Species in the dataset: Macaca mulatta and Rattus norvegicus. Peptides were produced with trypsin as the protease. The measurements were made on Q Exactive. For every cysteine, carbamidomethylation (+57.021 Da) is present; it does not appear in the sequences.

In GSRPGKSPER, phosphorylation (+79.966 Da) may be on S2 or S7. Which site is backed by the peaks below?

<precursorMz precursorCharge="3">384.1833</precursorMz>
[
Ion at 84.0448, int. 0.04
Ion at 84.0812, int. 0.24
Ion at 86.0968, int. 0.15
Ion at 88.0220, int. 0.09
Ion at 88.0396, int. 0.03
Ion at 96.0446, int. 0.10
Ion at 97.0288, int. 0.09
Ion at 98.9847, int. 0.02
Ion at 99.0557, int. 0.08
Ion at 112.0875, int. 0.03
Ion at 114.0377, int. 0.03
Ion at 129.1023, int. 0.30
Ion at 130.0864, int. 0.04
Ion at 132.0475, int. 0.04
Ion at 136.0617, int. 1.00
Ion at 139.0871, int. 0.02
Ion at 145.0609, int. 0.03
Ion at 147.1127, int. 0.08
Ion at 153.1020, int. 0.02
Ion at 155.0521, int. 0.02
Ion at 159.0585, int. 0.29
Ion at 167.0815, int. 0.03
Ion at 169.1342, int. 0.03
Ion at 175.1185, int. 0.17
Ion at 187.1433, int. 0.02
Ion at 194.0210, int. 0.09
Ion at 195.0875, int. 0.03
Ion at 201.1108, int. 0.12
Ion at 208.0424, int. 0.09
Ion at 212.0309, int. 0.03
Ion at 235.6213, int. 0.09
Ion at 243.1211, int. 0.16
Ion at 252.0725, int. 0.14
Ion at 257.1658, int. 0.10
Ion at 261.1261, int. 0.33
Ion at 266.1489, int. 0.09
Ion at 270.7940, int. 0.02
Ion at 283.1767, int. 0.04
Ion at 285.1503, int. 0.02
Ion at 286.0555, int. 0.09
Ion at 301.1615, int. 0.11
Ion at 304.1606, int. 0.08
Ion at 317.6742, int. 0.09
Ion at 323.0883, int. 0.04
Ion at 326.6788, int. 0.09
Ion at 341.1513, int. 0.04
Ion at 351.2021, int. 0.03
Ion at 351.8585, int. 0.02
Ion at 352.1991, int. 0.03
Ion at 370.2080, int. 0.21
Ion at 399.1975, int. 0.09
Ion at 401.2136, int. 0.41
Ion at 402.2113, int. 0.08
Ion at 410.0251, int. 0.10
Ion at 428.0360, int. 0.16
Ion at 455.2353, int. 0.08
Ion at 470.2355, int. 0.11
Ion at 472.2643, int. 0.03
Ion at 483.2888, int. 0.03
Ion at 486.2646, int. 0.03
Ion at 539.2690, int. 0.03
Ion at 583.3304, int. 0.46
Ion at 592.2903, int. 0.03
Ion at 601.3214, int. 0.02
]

The site is S7: GSRPGKS[Phospho]PER. Looking at b3 at 301.1615, b5 at 455.2353 and b6 at 583.3304, the match is with S7, not with S2.

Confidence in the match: confident, 99%
What each peak is: 175.1185 is y1, 304.1606 is y2, 401.2136 is y3, 201.1108 is y3++, 145.0609 is b2, 301.1615 is b3, 455.2353 is b5, 583.3304 is b6, 470.2355 is y4-H3PO4, 235.6213 is y4-H3PO4++, 326.6788 is b7-H3PO4++, 283.1767 is internal PGK, 84.0448 is immonium E-H2O, 84.0812 is immonium K-NH3, 112.0875 is immonium R-NH3